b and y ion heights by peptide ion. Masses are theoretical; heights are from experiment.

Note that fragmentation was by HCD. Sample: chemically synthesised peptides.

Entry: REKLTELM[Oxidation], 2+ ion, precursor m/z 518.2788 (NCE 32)
166.053 100 y1
279.137 43 y2
286.151 6 b2
314.692 5 b5^2+
379.214 10 b6^2+
414.246 11 b3
435.756 34 b7^2+
527.330 19 b4
628.378 15 b5
757.420 85 b6
870.504 48 b7

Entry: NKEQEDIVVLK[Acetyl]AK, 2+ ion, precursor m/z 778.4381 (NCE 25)
147.113 7 y1
218.150 20 y2
243.145 40 b2
372.188 35 b3
388.255 20 y3
500.246 5 b4
501.340 35 y4
600.408 17 y5
629.289 6 b5
669.867 6 b11^2+
699.476 21 y6
744.316 9 b6
812.560 16 y7
857.400 18 b7
927.587 34 y8
956.468 20 b8
1055.537 19 b9
1056.630 28 y9
1168.621 33 b10
1184.688 60 y10
1313.731 100 y11
1338.726 6 b11
1409.763 7 b12

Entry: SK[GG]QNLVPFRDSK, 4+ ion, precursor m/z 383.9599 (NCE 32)
147.113 20 y1
165.592 4 b2^2+
234.145 55 y2
250.470 5 y6^3+
326.674 5 y5^2+
330.177 10 b2
375.201 100 y6^2+
424.735 10 y7^2+
458.236 13 b3
505.273 8 y4
572.279 12 b4
652.341 43 y5
685.363 10 b5
749.394 97 y6
848.462 8 y7